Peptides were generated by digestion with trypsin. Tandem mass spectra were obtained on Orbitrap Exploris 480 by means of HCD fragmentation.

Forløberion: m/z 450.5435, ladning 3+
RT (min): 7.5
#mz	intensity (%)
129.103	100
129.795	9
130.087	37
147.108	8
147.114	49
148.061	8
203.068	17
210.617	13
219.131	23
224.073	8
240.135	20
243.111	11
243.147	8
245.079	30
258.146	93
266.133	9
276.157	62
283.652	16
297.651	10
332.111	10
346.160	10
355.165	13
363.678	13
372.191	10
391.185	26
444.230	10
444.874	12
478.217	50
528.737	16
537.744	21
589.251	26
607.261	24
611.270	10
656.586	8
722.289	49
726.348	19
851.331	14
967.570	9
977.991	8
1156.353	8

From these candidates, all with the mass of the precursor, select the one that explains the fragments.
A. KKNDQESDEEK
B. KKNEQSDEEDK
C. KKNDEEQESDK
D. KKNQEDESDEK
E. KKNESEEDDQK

The answer is D.

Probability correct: 99%
Matched peaks:
ion	m/z
b2^2+	129.103
y2-18	258.146
y2	276.157
y4	478.217
y6	722.289
y1	147.114
y1-17	130.087
ED internal	245.079
y5-18	589.251
y3	391.185
y5	607.261
b9^2+	537.744
b6-17	726.348
SD internal	203.068
b9-18^2+	528.737
y7	851.331
b6-17^2+	363.678
prec-17^3+	444.874
NQ internal	243.111
y10^2+	611.270
DES internal	332.111
b6^2+	372.191
KN internal	243.147